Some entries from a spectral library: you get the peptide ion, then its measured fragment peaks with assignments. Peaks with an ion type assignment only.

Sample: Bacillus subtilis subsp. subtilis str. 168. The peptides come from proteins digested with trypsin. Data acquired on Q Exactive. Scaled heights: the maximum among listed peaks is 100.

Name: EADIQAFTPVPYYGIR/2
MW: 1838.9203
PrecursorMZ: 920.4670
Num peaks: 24
120.081 18 immonium F
136.076 4 immonium Y
173.092 4 a2
175.119 11 y1
183.077 11 b2-H2O
197.129 5 internal PV
200.103 7 internal QA
201.087 4 b2
242.150 16 internal IQ
298.103 27 b3-H2O
313.189 4 internal IQA
316.113 37 b3
357.179 4 internal DIQ
411.189 11 b4-H2O
428.212 5 internal ADIQ
610.284 6 b6-H2O
628.292 6 b6
768.403 41 y6
947.506 6 y8-NH3
964.523 100 y8
1065.567 62 y9
1212.638 59 y10
1283.679 56 y11
1411.721 18 y12
Estimated confidence: near certain, 99%

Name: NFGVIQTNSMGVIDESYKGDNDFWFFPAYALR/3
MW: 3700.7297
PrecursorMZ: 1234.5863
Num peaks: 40
120.081 15 immonium F
129.103 12 internal GV-CO
136.076 6 immonium Y
157.097 3 internal GV
175.119 10 y1
234.124 32 a2
242.150 14 internal IQ
245.094 9 b2-NH3
262.119 85 b2
270.181 3 internal GVI
288.205 4 y2
302.114 6 b3-NH3
304.165 4 internal FGV
319.141 100 b3
390.215 18 a4
401.181 5 b4-NH3
418.210 43 b4
531.294 5 b5
593.342 3 y5
690.398 49 y6
837.461 29 y7
923.946 3 y15++
984.534 27 y8
1113.524 4 y18++
1170.605 10 y9
1227.564 9 y20++
1317.680 18 y10
1415.667 6 y11-NH3
1546.733 11 y12
1577.720 21 y27-NH3++
1642.792 3 y28++
1644.724 4 y13-NH3
1718.808 25 y14
1720.795 5 y30++
1846.860 5 y15
2610.217 21 y22
2828.278 12 y24
2942.318 13 y25
3043.387 39 y26
3171.437 18 y27
Estimated confidence: near certain, 99%